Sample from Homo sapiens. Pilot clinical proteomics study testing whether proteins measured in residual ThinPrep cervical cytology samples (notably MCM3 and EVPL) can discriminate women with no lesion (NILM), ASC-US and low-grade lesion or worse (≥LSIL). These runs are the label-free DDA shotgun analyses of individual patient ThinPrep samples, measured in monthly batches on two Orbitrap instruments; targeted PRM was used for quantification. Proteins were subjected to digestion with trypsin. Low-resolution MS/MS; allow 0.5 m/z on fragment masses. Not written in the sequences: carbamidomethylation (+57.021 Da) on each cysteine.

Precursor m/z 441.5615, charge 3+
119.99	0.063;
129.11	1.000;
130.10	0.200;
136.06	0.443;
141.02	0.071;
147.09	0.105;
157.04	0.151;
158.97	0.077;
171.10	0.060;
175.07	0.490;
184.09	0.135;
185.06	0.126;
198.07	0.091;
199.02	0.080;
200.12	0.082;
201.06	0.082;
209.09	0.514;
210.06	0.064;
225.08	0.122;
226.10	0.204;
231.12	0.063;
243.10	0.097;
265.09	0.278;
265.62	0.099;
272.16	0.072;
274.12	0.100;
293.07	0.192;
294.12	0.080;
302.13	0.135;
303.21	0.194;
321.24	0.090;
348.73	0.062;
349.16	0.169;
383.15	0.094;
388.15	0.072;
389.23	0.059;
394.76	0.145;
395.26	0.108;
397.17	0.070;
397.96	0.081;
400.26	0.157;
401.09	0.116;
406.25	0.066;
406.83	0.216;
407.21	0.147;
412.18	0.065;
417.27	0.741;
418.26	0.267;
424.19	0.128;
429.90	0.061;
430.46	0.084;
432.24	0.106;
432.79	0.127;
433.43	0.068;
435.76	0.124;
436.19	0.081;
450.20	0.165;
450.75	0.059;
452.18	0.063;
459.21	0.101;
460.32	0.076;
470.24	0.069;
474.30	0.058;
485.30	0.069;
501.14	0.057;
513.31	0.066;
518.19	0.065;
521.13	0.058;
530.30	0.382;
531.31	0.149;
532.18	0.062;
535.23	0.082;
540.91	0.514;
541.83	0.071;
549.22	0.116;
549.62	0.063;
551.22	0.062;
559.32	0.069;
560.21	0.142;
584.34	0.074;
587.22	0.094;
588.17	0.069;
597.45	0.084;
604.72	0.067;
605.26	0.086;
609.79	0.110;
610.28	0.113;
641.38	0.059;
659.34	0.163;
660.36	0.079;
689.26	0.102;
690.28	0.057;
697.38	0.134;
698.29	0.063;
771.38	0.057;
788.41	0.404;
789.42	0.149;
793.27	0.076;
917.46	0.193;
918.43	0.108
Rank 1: unassigned
Precursor neutral mass: 1321.663 Da